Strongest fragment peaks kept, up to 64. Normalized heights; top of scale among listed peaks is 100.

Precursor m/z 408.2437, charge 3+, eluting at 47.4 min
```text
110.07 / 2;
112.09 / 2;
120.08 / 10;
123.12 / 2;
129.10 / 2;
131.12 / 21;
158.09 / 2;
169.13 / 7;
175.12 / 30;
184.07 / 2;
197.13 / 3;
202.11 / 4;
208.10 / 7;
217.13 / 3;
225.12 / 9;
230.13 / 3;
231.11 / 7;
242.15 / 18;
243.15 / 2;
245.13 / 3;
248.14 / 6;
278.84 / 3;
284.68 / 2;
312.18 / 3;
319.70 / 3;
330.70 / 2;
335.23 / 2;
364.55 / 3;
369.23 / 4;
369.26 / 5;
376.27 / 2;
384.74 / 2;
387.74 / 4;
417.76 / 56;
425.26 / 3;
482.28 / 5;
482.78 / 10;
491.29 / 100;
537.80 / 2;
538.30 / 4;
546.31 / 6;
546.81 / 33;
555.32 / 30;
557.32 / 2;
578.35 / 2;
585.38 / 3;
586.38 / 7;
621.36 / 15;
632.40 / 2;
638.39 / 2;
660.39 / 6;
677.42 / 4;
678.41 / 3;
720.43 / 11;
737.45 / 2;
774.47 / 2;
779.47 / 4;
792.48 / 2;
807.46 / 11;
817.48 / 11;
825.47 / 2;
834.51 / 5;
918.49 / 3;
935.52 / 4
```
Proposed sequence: LQFPVGRIHR
Probability: 99%
Mods: none
Chemical formula: C56H91N19O12
Error: -0.2 ppm
Matched intensity: 73%
Bond coverage: 8 of 9
Residues whose order the peaks leave open: G6-R7
Explained peaks: [(175.12, "y1 +R"), (312.18, "y2 +H"), (425.26, "y3 +I"), (638.39, "y5 +GR"), (319.70, "y5++"), (737.45, "y6 +V"), (369.23, "y6++"), (834.51, "y7 +P"), (417.76, "y7++"), (278.84, "y7+++"), (491.29, "y8++ +F"), (555.32, "y9++ +Q"), (242.15, "b2 +LQ"), (158.09, "y1-NH3"), (621.36, "y5-NH3"), (720.43, "y6-NH3"), (817.48, "y7-NH3"), (482.78, "y8-NH3++"), (546.81, "y9-NH3++"), (225.12, "b2-NH3"), (169.13, "PV-CO internal"), (197.13, "PV internal"), (217.13, "FP-CO internal"), (245.13, "FP internal"), (660.39, "PVGRIH internal"), (110.07, "imm. H"), (112.09, "imm. R-NH3"), (120.08, "imm. F")]

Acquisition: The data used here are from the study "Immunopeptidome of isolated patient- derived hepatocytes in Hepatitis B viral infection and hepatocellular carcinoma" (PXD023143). The sample was obtained from Homo sapiens. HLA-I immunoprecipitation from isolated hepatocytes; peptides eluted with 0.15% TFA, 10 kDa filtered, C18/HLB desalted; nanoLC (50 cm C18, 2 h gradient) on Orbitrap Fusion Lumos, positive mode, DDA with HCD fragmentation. Sample conditions: extract: HLA-I bound peptides (immunoprecipitation). The peptides were measured without protease digestion. How were the spectra acquired? On Orbitrap Fusion Lumos, using HCD.